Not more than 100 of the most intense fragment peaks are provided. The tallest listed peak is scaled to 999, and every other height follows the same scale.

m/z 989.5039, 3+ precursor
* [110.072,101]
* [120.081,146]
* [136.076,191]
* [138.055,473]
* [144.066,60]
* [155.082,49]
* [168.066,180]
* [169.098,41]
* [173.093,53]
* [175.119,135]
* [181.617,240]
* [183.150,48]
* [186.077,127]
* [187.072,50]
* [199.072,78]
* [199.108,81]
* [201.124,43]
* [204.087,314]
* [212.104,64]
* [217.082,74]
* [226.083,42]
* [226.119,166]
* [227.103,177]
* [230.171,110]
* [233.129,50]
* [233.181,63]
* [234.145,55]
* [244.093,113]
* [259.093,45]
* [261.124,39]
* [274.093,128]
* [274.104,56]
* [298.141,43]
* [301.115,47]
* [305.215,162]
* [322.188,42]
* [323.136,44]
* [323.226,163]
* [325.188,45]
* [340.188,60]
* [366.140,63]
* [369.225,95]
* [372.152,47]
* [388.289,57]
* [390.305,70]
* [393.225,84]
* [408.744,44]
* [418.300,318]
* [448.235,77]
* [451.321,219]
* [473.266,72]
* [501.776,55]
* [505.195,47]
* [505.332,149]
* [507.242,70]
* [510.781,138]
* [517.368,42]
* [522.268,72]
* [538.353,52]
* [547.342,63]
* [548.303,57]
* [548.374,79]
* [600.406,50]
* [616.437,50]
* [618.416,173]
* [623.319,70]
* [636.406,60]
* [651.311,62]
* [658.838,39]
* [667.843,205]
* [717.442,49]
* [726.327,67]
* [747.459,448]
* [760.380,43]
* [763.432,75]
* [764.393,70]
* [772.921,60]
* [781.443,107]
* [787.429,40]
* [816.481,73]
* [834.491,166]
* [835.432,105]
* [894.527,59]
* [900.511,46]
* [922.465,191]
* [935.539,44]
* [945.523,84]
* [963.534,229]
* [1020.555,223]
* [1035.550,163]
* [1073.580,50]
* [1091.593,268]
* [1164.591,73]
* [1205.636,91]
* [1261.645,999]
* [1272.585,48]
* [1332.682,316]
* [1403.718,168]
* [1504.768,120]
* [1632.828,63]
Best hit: (+304.21)-LSLESEGANEGATAAPELSALEEAFR - near certain
Modified residues: a TMTpro tag on the N-terminus
Explained intensity: 57%
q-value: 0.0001
From protein: Tubulin polymerization-promoting protein (Tppp, Q7TQD2)
Position in protein: 30-55
Organism: Mus musculus
Residues whose order the peaks leave open: G11-A12
Annotated peaks:
- imm F, 120.081
- internal-AT-H2O, 155.082
- internal-AP, 169.098
- internal-AT, 173.093
- y(1), 175.119
- internal-EG, 187.072
- internal-ES-H2O, 199.072
- internal-PE-CO, 199.108
- internal-SL, 201.124
- internal-ES, 217.082
- internal-NE-H2O, 226.083
- internal-PE, 227.103
- internal-NE, 244.093
- internal-EE, 259.093
- internal-SEG, 274.104
- internal-APE, 298.141
- internal-NEG, 301.115
- tag ion, 305.215
- y(2), 322.188
- internal-PEL, 340.188
- internal-EGAN, 372.152
- a(1), 390.305
- y(3), 393.225
- b(1), 418.300
- b(2), 505.332
- y(4), 522.268
- b(3)-H2O, 600.406
- b(3), 618.416
- y(5), 651.311
- b(4), 747.459
- y(6), 764.393
- b(5)-H2O, 816.481
- b(5), 834.491
- y(7), 835.432
- y(8), 922.465
- a(6), 935.539
- b(6)-H2O, 945.523
- b(6), 963.534
- b(7), 1020.555
- y(9), 1035.550
- b(8)-H2O, 1073.580
- b(8), 1091.593
- y(10), 1164.591
- b(9), 1205.636
- y(11), 1261.645
- y(12), 1332.682
- y(13), 1403.718
- y(14), 1504.768
- y(16), 1632.828

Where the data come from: The sample was sourced from Mus musculus. Experimental condition: strain: C57BL/6J; material: substantia nigra; extract: phosphopeptide enrichment (Fe-NTA); method: TMTpro multiplex, Orbitrap LC-MS/MS; mixed conditions: alpha-synuclein monomer or preformed fibril injection, normoxia (21% oxygen) or hypoxia (11% oxygen). The proteins were cleaved with trypsin. Which fragmentation method? HCD.